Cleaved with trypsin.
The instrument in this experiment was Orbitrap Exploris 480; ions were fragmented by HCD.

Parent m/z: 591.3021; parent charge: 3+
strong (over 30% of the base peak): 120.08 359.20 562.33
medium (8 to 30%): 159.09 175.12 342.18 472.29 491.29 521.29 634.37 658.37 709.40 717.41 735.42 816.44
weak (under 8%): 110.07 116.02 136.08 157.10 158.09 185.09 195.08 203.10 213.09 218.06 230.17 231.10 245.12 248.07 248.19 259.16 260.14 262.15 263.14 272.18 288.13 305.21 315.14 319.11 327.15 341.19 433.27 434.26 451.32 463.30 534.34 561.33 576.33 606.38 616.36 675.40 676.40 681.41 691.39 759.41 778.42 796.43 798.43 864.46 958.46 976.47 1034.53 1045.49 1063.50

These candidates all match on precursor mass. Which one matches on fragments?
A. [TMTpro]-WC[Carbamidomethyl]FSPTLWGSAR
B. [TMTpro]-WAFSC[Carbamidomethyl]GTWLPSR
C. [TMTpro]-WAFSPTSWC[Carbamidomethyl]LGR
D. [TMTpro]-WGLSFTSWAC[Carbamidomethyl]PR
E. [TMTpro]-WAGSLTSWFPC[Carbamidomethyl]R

Choice B ([TMTpro]-WAFSC[Carbamidomethyl]GTWLPSR).

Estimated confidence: near certain
Matched peaks:
immonium F	120.08
b2+	562.33
y3+	359.20
immonium W	159.09
b1+	491.29
y1+	175.12
y4+	472.29
y5+	658.37
y3-NH3+	342.18
b3+	709.40
y7+	816.44
whole tag	305.21
a1+	463.30
b4+	796.43
int. PS	185.09
y6+	759.41
b4-H2O+	778.42
a3+	681.41
y8+	976.47
y2-NH3+	245.12
a2+	534.34
y9+	1063.50
y7-H2O+	798.43
y3-H2O+	341.19
int. TW	288.13
b3-H2O+	691.39
y9-H2O+	1045.49
int. SC[Carbamidomethyl]	248.07
y1-NH3+	158.09
int. TW-CO	260.14
y8-H2O+	958.46
int. C[Carbamidomethyl]G	218.06
y2+	262.15
int. PS-CO	157.10
int. C[Carbamidomethyl]GT	319.11